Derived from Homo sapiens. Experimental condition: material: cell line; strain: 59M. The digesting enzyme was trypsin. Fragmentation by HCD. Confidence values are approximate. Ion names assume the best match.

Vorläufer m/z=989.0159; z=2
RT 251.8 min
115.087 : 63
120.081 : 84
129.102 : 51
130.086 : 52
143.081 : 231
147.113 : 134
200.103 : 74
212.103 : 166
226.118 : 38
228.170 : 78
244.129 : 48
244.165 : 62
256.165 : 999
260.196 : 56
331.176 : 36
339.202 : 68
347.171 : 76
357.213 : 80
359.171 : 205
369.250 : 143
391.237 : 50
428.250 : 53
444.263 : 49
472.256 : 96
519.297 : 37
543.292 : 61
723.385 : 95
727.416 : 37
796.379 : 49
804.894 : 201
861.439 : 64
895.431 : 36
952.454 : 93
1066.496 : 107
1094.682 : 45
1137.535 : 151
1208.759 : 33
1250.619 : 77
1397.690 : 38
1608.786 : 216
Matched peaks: b(2) = 256.165, b(1) = 143.081, y(15) = 1608.786, internal PNF = 359.171, y(15)++ = 804.894, internal PN = 212.103, y(11) = 1137.535, b(3) = 369.250, y(1) = 147.113, y(10) = 1066.496, internal LPNF = 472.256, y(6) = 723.385, y(9) = 952.454, Imm-F = 120.081, a(2) = 228.170, y(12) = 1250.619, y(16)++ = 861.439, a(1) = 115.087, internal PNFLA = 543.292, y(2) = 260.196, y(1)-NH3 = 130.086, y(1)-H2O = 129.102, y(3) = 391.237, y(15)-NH3++ = 796.379, y(13) = 1397.690, b(6) = 727.416, y(4) = 519.297, y(8) = 895.431
Proposed sequence: (+43.01)-VILPNFLANGGDGFQMIK [0.99]
Mods: carbamylation on the N-terminus
Monoisotopic mass: 1976.0190 Da
Intensity explained: 85%
Backbone bonds with an ion: 14 of 17
Protein's organism: Homo sapiens
Neutral mass: 1976.017 Da
Order taken from the database: P4-N5, G11-D12, G13-F14